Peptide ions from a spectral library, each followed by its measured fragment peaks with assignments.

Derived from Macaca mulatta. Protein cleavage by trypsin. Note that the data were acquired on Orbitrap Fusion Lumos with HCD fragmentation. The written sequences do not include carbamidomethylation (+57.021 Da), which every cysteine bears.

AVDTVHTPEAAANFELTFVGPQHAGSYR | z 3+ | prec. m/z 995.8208
Mz 175.1184 Int 4 y1
Mz 178.2086 Int 24
Mz 204.0861 Int 5
Mz 239.1131 Int 7 internal-HT
Mz 262.1196 Int 4 internal-NF
Mz 277.1214 Int 5
Mz 298.1404 Int 4 internal-PEA
Mz 338.1813 Int 3 y2
Mz 369.1758 Int 9 b4-H2O
Mz 387.1872 Int 7 b4
Mz 458.2261 Int 8 y8++
Mz 468.2499 Int 6 b5-H2O
Mz 482.2359 Int 10 y4
Mz 486.7363 Int 22 y9++
Mz 497.2352 Int 3
Mz 511.2536 Int 5 b10++
Mz 536.2670 Int 6 y10++
Mz 546.7724 Int 9 b11++
Mz 553.2715 Int 11 y5
Mz 554.2668 Int 7
Mz 609.8011 Int 6 y11++
Mz 623.3157 Int 13 b6
Mz 639.3085 Int 4 b13++
Mz 639.8071 Int 4 b13++ 13C
Mz 660.3314 Int 3 y12++
Mz 660.8250 Int 3
Mz 680.3392 Int 4
Mz 690.3342 Int 13 y6
Mz 696.3666 Int 5 a7
Mz 701.3201 Int 3
Mz 706.3608 Int 5 b7-H2O
Mz 712.8417 Int 10 b14++
Mz 724.3633 Int 26 b7
Mz 768.8524 Int 4 b15-NH3++
Mz 777.3712 Int 7 b15++
Mz 818.3976 Int 5 y7
Mz 828.3931 Int 4
Mz 866.9343 Int 4
Mz 875.4210 Int 3 b17-H2O++
Mz 915.4424 Int 35 y8
Mz 950.4659 Int 7 b9
Mz 955.4424 Int 5 y9-NH3
Mz 972.4643 Int 100 y9
Mz 990.1422 Int 4 precursor-NH3+++
Mz 1021.4996 Int 9 b10
Mz 1071.5339 Int 45 y10
Mz 1073.5182 Int 5
Mz 1092.5350 Int 12 b11
Mz 1131.5443 Int 12 y21++
Mz 1163.5669 Int 16 b12
Mz 1173.5653 Int 5 y22-NH3++
Mz 1182.5626 Int 7
Mz 1218.5986 Int 32 y11
Mz 1242.1112 Int 4
Mz 1250.6038 Int 5 y23++
Mz 1277.6039 Int 16 b13
Mz 1301.6425 Int 4 y12-H2O
Mz 1319.6461 Int 34 y12
Mz 1424.6589 Int 4 b14
Mz 1432.7332 Int 13 y13
Mz 1553.7253 Int 7 b15
Mz 1561.7781 Int 8 y14
Mz 1666.7853 Int 5 b16
Mz 1822.8842 Int 4 y16
Estimated probability: 99%